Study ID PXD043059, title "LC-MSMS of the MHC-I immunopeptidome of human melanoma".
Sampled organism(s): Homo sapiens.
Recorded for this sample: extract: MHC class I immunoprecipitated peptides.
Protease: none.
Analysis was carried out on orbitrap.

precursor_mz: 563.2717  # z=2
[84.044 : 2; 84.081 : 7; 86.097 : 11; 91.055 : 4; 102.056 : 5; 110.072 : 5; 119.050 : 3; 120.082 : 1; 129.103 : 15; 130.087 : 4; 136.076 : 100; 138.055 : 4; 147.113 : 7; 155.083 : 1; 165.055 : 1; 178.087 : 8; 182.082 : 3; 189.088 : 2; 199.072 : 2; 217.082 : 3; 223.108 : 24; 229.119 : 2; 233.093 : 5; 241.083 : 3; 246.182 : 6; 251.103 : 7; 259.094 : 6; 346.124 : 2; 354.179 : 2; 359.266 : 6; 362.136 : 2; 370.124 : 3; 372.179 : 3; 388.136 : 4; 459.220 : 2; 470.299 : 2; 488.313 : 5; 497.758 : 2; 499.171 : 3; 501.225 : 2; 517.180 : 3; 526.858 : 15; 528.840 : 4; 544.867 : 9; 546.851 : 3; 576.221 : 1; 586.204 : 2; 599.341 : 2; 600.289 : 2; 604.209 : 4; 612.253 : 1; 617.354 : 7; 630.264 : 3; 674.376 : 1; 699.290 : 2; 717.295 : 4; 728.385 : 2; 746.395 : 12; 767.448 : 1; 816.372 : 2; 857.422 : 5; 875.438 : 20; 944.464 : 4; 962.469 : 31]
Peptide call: YSEEEELVK
Estimated confidence: 99%
Mods: none
Theoretical neutral mass: 1124.5237 Da
Error: +4.5 ppm
Share of listed intensity explained: 76%
Bonds covered: 8 of 8
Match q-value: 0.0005
Source protein: ATP-dependent RNA helicase DHX30 (DHX30, Q7L2E3)
Peak annotations: 84.04 (immonium E-18), 84.08 (immonium K-17), 86.10 (immonium L/I), 102.06 (immonium E), 129.10 (y1-18), 130.09 (y1-17), 136.08 (immonium Y), 147.11 (y1), 189.09 (int. SE-28), 199.07 (int. SE-18), 217.08 (int. SE), 223.11 (a2), 233.09 (b2-18), 241.08 (int. EE-18), 246.18 (y2), 251.10 (b2), 259.09 (int. EE), 346.12 (int. SEE), 359.27 (y3), 362.14 (b3-18), 370.12 (int. EEE-18), 372.18 (int. EEL), 388.14 (int. EEE), 470.30 (y4-18), 488.31 (y4), 517.18 (int. EEEE), 599.34 (y5-18), 617.35 (y5), 728.39 (y6-18), 746.40 (y6), 857.42 (y7-18), 875.44 (y7), 944.46 (y8-18), 962.47 (y8)